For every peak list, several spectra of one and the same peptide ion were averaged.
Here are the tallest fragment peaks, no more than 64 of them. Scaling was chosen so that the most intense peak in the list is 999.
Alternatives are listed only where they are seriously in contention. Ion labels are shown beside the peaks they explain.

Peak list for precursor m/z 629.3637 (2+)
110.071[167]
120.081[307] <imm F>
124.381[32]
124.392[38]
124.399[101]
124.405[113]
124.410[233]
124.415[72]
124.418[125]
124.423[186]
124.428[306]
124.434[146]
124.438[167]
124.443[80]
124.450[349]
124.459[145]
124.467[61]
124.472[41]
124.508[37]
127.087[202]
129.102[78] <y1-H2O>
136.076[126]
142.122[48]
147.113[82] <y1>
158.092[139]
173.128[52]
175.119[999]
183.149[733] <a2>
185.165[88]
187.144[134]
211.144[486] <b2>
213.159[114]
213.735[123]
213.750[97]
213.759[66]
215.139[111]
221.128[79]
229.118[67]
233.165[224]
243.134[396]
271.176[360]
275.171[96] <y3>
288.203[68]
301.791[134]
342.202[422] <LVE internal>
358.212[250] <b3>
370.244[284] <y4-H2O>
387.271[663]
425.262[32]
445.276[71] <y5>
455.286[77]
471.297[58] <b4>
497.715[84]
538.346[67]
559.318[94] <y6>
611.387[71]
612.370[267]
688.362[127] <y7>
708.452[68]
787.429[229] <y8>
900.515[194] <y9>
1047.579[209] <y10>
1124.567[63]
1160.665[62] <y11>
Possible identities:
* PLFLVENGLGAK: 50%
* PLFIVENGLGAK: 50%

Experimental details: Material from Escherichia coli was analysed. Frag. method: HCD.